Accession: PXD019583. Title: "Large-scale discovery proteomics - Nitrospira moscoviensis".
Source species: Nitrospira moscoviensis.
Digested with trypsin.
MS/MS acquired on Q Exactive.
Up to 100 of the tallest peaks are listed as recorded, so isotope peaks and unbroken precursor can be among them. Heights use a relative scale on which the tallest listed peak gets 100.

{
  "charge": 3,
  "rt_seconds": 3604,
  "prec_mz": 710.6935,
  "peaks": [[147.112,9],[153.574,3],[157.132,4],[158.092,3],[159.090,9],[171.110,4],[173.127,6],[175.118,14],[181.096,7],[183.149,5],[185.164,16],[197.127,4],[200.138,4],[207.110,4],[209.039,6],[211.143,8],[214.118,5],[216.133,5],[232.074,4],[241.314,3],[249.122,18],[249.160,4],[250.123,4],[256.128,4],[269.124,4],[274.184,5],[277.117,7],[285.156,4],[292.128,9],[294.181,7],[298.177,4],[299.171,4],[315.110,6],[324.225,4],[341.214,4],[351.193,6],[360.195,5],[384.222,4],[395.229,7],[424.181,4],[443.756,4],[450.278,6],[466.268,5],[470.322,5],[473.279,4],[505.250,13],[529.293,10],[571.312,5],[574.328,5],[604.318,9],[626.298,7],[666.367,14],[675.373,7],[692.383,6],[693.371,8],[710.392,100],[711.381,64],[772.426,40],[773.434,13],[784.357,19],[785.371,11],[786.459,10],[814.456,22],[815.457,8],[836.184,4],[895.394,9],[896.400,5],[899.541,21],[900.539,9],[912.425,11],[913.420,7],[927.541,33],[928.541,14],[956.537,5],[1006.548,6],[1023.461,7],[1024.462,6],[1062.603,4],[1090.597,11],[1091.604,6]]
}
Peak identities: y1 at 147.112, y2 at 294.181, y3 at 395.229, y4 at 466.268, y5 at 626.298, y7 at 784.357, y8 at 912.425, b4 at 505.250, b5 at 604.318, b6^2 at 351.193, b7 at 814.456, b8 at 927.541, b9 at 1090.597, y8-NH3 at 895.394, y9-NH3 at 1023.461, a2 at 207.110, a7 at 786.459, a8 at 899.541, a9 at 1062.603, b7 iso1 at 815.457, y8-NH3 iso1 at 896.400, a8 iso1 at 900.539, y8 iso1 at 913.420, b8 iso1 at 928.541, y9-NH3 iso1 at 1024.462, b9 iso1 at 1091.604
ID: YANRVPLLYQQSAC(+57.02)ATFK
P(correct): 99%
Modifications: carbamidomethylation on C14 | Calculated monoisotopic mass: 2129.0728 Da | Precursor error: -6.6 ppm | Share of listed intensity explained: 34% | Cleavages seen: 13 of 17 | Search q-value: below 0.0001 | Protein: Type 2 DNA topoisomerase 6 subunit B (top6B, A0A0K2GCK6) | Location: 439-456 | Organism: Nitrospira moscoviensis | Neutral mass: 2129.059 Da | Residues whose order the peaks leave open: Y1-R4, S12-A13